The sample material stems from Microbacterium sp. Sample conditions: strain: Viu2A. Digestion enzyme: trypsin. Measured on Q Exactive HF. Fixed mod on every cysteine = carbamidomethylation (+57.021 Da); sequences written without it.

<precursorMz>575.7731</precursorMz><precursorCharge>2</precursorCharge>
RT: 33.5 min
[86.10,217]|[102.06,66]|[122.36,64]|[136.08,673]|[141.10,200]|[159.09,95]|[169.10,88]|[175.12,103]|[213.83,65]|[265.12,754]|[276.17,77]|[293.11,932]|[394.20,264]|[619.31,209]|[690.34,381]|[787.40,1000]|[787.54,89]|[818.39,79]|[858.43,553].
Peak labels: y7 = 787.40; b2 = 293.11; a2 = 265.12; Imm-Y = 136.08; y8 = 858.43; y6 = 690.34; y7++ = 394.20; y5 = 619.31; int. AP-CO = 141.10; y1 = 175.12; int. AP = 169.10; y2 = 276.17; Imm-E = 102.06
Matches:
1. YEAPAVDETR - 0.99
Mods: none | Chemical formula: C49H75N13O19 | Calculated monoisotopic mass: 1149.5302 Da | Matched intensity: 90% | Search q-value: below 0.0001